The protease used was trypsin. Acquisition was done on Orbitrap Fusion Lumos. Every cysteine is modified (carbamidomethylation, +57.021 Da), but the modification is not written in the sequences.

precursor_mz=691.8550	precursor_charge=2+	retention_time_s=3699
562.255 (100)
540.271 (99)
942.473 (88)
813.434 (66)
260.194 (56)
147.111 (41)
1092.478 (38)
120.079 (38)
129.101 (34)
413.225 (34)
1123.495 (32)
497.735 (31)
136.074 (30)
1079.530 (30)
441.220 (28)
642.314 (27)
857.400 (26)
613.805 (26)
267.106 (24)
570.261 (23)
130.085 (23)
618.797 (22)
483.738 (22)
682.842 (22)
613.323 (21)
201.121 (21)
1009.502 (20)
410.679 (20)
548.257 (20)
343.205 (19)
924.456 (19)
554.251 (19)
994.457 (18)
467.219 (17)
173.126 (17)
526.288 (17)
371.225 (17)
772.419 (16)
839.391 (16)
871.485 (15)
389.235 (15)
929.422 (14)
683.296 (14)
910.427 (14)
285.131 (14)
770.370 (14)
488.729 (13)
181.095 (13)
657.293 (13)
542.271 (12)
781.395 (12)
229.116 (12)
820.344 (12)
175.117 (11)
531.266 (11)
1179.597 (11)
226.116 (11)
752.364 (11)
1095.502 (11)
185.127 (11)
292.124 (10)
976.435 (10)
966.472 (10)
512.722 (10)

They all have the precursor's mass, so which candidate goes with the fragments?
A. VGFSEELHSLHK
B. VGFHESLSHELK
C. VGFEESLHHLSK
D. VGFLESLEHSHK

VGFHESLSHELK, option B. Matching b and y ions: 6 for A, 21 for B, 7 for C and 8 for D.

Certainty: confident
Ion assignments: imm. F 120.079, a2 129.101, y1-NH3 130.085, y1 147.111, int SL-CO 173.126, int SL 201.121, y2 260.194, int HE 267.106, int FH 285.131, y3-H2O 371.225, y3 389.235, a4 413.225, b4 441.220, int HESL 467.219, b9-H2O 2+ 488.729, b9 2+ 497.735, y4 526.288, y9-H2O 2+ 531.266, y9 2+ 540.271, b10 2+ 562.255, b5 570.261, y5 613.323, y10 2+ 613.805, b11 2+ 618.797, y11 2+ 642.314, b6 657.293, precursor-H2O 2+ 682.842, b7-H2O 752.364, b7 770.370, y7 813.434, b8-H2O 839.391, b8 857.400, y8-H2O 924.456, y8 942.473, a9 966.472, b9 994.457, y9 1079.530, a10 1095.502, b10 1123.495